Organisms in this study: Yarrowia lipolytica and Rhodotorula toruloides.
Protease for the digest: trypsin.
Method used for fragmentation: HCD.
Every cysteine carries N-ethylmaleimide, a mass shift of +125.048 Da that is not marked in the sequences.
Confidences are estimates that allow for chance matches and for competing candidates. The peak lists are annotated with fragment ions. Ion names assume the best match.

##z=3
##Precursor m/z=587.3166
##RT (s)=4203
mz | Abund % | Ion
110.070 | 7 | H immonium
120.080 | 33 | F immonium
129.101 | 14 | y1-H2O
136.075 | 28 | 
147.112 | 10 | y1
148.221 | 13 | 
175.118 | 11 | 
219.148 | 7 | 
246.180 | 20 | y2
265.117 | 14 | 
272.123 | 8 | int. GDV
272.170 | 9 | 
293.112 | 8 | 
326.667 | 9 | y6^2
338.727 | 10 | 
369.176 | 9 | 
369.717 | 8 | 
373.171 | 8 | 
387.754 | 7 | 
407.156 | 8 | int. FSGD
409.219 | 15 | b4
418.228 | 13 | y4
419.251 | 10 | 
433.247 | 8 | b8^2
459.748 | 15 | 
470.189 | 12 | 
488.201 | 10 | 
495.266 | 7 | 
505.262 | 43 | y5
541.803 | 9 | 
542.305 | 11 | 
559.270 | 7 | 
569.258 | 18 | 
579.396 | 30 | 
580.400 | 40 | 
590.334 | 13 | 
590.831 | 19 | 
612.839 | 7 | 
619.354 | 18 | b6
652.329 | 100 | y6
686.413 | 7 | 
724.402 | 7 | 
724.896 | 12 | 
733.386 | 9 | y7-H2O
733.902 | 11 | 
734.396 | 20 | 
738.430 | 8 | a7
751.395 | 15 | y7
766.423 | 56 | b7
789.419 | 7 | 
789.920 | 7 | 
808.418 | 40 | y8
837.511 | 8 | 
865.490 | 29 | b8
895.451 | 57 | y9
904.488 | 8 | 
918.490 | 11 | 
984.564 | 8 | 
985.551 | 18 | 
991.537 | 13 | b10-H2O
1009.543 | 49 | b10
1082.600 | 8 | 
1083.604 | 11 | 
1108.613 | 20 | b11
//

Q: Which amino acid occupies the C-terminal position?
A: That is lysine (K).

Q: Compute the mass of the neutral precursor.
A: The expression (m/z − 1.00728) × 3 evaluates to 1758.928 Da.

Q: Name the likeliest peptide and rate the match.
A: LSAHPIFVSGVFSGDVK (0.99)

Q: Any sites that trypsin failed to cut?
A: Zero missed sites.

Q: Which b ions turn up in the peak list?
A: b4, b6, b7, b8, b10 and b11.

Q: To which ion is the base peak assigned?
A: For m/z 652.329, the assignment is y6: the last 6 residues (FSGDVK), charge 1+.